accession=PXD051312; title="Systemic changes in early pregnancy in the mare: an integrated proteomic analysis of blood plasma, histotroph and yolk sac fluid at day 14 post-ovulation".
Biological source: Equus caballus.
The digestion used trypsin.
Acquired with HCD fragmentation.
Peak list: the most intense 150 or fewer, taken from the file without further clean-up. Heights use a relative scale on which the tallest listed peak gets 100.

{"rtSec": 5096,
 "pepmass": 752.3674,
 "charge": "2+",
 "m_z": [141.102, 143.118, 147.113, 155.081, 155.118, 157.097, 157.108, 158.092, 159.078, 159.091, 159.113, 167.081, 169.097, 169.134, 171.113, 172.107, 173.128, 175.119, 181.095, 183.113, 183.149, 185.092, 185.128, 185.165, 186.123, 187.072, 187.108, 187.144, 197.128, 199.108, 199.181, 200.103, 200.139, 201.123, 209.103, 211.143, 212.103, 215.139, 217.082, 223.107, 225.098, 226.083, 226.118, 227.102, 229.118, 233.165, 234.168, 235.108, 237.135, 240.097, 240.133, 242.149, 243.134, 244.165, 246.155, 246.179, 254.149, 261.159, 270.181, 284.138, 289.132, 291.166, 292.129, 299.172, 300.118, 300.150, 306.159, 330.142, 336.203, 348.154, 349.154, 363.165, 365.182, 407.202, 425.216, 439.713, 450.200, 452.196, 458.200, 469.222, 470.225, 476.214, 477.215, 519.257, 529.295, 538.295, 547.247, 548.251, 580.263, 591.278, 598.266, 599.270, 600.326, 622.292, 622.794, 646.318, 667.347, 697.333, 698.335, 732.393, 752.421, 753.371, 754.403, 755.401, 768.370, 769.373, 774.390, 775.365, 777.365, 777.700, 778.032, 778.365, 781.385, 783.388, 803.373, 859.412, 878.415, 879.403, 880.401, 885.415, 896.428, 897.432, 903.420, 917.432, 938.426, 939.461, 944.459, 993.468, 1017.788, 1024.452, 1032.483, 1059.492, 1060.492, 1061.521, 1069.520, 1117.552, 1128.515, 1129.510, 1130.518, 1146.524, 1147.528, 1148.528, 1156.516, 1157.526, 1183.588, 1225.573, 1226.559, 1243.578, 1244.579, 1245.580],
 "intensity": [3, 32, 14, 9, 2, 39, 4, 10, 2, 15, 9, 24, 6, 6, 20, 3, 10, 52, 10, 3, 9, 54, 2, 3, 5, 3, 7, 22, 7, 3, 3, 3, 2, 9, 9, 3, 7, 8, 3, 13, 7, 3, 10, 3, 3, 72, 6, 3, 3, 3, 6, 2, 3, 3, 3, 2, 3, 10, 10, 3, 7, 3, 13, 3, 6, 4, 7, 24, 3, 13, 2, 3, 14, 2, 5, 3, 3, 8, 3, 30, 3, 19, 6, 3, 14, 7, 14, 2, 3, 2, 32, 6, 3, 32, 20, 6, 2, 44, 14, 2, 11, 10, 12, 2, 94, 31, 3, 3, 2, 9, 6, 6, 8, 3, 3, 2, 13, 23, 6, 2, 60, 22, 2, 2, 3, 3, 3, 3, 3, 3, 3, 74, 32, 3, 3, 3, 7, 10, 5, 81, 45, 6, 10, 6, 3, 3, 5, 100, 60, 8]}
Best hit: FLPSYQAVEYMR
Confidence in the match: very strong
Formula: C70H102N16O19S | Theoretical neutral mass: 1502.7228 Da | Explained intensity: 74% | Protein: N(4)-(Beta-N-acetylglucosaminyl)-L-asparaginase (AGA, A0A5F5PLI4) | Protein positions: 266-277 | Species: Equus caballus | Neutral mass: 1502.720 Da | Stretches of unproven order: F1-L2
Explained peaks: 1243.58 is y10 | 768.37 is y6 | 1146.52 is y9 | 1059.49 is y8 | 233.17 is a2 | 1244.58 is y10 13C | 896.43 is y7 | 185.09 is PS internal | 175.12 is y1 | 1147.53 is y9 13C | 697.33 is y5 | 157.10 is PS-CO internal | 622.29 is y10++ | 1060.49 is y8 13C | 143.12 is AV-CO internal | 598.27 is y4 | 769.37 is y6 13C | 469.22 is y3 | 330.14 is PSY-H2O internal | 167.08 is PS-H2O internal | 879.40 is y7-NH3 | 897.43 is y7 13C | 171.11 is AV internal | 622.79 is y10++ 13C | 476.21 is PSYQ internal | 547.25 is PSYQA internal | 698.34 is y5 13C | 348.15 is PSY internal | 878.42 is y7-H2O | 292.13 is YQ internal | 261.16 is b2 | 158.09 is y1-NH3 | 201.12 is VE-CO internal | 183.15 is LP-CO internal | 1245.58 is y10 13C2 | 452.20 is y3-NH3 | 289.13 is y2-NH3 | 306.16 is y2 | 1128.52 is y9-H2O | 234.17 is a2 13C | 1148.53 is y9 13C2 | 880.40 is y7-NH3 13C | 477.22 is PSYQ internal 13C | 646.32 is PSYQAV internal | 599.27 is y4 13C | 1226.56 is y10-NH3 | 157.11 is y1-H2O | 363.17 is YQA internal | 439.71 is y7-H2O++ | 200.10 is QA internal | 211.14 is LP internal | 470.23 is y3 13C | 1225.57 is y10-H2O | 450.20 is SYQA internal | 229.12 is VE internal | 299.17 is QAV internal | 172.11 is QA-CO internal | 349.15 is PSY internal 13C | 548.25 is PSYQA internal 13C